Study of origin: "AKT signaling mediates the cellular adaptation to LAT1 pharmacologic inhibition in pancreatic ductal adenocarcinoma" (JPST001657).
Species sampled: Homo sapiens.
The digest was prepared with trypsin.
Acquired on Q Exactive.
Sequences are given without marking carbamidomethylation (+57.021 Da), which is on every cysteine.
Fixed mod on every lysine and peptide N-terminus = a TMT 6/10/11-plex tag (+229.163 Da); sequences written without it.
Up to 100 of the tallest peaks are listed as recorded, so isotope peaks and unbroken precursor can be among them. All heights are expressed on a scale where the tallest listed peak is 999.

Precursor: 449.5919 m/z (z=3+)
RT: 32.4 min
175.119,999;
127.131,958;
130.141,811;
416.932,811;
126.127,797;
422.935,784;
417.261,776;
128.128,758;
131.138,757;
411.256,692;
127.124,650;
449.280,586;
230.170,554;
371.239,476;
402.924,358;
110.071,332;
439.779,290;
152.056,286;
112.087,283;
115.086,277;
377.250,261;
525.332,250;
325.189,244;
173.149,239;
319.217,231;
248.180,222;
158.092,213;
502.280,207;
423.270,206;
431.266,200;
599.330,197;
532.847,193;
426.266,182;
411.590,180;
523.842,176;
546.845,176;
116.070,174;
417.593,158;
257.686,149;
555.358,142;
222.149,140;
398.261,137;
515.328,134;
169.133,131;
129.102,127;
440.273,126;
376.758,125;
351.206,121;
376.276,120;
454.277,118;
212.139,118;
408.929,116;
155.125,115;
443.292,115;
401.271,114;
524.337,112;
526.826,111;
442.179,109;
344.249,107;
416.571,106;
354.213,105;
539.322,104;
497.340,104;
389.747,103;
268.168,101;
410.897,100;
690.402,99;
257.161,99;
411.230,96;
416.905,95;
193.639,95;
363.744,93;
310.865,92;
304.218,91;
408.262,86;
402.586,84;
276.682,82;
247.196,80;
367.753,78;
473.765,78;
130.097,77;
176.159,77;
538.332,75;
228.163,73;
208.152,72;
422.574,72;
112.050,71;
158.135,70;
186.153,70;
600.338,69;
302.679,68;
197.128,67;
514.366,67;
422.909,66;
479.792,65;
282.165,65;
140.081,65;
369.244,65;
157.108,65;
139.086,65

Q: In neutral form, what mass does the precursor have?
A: Subtract 1.00728 from the m/z and multiply the result by 3: 1345.754 Da.

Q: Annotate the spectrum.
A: y1 +R = 175.119, y3 +PV = 371.239, b1²⁺ +R = 193.639, b2 +G = 443.292, b2²⁺ = 222.149, b5²⁺ +VPR = 398.261, y1-H2O = 157.108, y1-NH3 = 158.092, y2-NH3 = 257.161, y3-NH3 = 354.213, y4-H3PO4 = 454.277, b2-NH3 = 426.266, b3-NH3 = 525.332, b5-NH3²⁺ = 389.747, b6-H3PO4²⁺ = 439.779, a3 = 514.366, precursor-H3PO4³⁺ = 416.932, immonium R-NH3 = 112.087, intact tag = 230.170, reporter ion = 126.127, reporter ion = 127.124, reporter ion = 127.131, reporter ion = 128.128, reporter ion = 130.141, reporter ion = 131.138

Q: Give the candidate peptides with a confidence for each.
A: RGVPRT(ph)PVR (99%)

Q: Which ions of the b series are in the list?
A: b1, b2 and b5.

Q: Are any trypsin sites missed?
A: Missed sites: 2, after R1 and R5.

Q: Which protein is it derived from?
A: Treslin (TICRR, Q7Z2Z1), residues 561 to 569.